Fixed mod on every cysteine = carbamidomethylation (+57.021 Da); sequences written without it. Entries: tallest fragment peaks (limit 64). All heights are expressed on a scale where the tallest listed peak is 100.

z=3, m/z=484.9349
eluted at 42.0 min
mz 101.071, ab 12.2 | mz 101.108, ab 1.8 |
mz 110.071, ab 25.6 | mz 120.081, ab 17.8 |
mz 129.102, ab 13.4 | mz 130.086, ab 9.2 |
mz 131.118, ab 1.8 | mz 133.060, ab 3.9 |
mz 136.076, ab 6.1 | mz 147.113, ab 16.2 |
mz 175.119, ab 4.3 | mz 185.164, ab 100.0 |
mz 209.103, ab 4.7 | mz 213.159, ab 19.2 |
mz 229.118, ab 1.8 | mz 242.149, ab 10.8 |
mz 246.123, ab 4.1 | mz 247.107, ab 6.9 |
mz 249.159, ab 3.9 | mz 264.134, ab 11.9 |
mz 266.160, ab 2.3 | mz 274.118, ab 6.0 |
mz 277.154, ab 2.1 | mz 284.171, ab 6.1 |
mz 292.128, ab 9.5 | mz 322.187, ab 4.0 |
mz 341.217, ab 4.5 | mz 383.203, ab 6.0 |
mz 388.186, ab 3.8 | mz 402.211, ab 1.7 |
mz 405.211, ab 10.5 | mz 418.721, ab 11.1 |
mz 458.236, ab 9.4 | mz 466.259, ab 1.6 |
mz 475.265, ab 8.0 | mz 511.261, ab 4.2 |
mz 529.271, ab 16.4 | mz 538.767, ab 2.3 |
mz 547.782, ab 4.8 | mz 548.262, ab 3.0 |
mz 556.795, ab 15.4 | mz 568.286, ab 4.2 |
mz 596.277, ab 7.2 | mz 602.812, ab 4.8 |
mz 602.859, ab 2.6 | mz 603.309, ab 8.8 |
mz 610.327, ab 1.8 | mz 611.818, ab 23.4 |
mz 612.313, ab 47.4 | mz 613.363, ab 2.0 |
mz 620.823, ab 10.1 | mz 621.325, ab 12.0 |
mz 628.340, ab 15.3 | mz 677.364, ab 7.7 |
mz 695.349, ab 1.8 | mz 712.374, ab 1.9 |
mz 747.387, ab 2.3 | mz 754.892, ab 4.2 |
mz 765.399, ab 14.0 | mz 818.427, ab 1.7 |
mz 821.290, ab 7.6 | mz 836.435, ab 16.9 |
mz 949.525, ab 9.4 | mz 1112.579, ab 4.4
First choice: VIQYLAHVASSHK
Probability: 99%
Modified residues: none
Chemical formula: C66H105N19O18
Calculated mass: 1451.7885 Da
Error: -3.9 ppm
Explained intensity: 83%
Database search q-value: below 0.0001
Precursor neutral mass: 1451.783 Da
Peaks accounted for:
147.113,y1
284.171,y2
458.236,y4
529.271,y5
628.340,y6
765.399,y7
383.203,y7(2+)
836.435,y8
418.721,y8(2+)
949.525,y9
475.265,y9(2+)
1112.579,y10
556.795,y10(2+)
620.823,y11(2+)
677.364,y12(2+)
213.159,b2
341.217,b3
129.102,y1-H2O
130.086,y1-NH3
266.160,y2-H2O
511.261,y5-H2O
610.327,y6-H2O
747.387,y7-H2O
818.427,y8-H2O
466.259,y9-H2O(2+)
611.818,y11-H2O(2+)
612.313,y11-NH3(2+)
185.164,a2
209.103,internal AH
242.149,internal IQ
249.159,internal YL-CO
264.134,internal QY-CO
277.154,internal YL
292.128,internal QY
322.187,internal LAH
405.211,internal IQY
101.071,Imm-Q
101.108,Imm-K
110.071,Imm-H
136.076,Imm-Y
621.325,y11(2+)+i

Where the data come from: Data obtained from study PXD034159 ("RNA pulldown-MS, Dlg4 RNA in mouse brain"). The biological material was derived from Mus musculus. Experimental condition: material: brain lysate; extract: RNA pulldown eluate (biotin elution). Enzymatic digestion was performed using trypsin. The spectra were recorded on Q Exactive HF.